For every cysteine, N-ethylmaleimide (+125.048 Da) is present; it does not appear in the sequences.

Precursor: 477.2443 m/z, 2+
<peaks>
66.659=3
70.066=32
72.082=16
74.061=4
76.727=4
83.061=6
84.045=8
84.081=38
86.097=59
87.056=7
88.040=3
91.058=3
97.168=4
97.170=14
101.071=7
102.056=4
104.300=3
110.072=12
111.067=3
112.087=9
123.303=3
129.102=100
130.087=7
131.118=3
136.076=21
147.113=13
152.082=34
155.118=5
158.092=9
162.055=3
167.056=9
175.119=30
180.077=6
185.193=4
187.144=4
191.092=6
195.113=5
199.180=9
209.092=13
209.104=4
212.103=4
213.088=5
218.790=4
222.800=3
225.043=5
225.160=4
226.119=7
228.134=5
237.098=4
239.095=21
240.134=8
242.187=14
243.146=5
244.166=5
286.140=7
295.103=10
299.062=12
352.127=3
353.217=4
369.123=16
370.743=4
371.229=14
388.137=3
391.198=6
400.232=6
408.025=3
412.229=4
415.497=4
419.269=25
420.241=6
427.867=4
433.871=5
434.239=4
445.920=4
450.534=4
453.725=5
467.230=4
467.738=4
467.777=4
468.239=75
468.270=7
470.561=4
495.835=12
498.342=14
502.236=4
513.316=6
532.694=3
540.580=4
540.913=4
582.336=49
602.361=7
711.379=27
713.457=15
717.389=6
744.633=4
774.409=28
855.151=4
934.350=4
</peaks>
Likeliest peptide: unassigned
Observed mass: 952.474 Da

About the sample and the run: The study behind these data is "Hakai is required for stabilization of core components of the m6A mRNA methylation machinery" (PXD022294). Source organism: Drosophila melanogaster. The digest was prepared with trypsin. Acquisition details: instrument Q Exactive Plus, fragmentation HCD.